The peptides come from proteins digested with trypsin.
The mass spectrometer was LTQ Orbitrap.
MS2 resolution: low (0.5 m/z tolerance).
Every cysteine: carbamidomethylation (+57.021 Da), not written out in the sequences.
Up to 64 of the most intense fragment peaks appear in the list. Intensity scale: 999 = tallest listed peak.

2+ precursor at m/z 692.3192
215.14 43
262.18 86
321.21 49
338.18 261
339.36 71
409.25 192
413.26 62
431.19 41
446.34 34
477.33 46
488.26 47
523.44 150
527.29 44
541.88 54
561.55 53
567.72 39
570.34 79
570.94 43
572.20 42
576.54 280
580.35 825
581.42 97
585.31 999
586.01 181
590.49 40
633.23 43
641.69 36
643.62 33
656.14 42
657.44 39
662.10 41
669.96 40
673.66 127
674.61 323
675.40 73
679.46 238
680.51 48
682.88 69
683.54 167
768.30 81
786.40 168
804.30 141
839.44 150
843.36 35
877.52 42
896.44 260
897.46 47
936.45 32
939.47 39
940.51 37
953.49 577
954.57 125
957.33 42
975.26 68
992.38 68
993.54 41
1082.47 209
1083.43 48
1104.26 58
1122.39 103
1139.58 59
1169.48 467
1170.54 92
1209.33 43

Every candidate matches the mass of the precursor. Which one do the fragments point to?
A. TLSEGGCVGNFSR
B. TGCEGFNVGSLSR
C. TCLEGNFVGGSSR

Candidate A, TLSEGGCVGNFSR. Matched b and y ions: 21 for A, 5 for B and 6 for C.

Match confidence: high
Annotated peaks:
215.14,b2
262.18,y2
409.25,y3
413.26,b4-H2O
431.19,b4
477.33,y9²⁺
488.26,b5
523.44,y4
527.29,b6-H2O
541.88,y10²⁺
580.35,y5
581.42,y5 13C
585.31,y11²⁺
679.46,y6
680.51,y6 13C
683.54,p-H2O²⁺
786.40,b8-H2O
804.30,b8
839.44,y7
843.36,b9-H2O
896.44,y8
897.46,y8 13C
936.45,y9-NH3
953.49,y9
954.57,y9 13C
1082.47,y10
1083.43,y10 13C
1122.39,b11
1169.48,y11
1170.54,y11 13C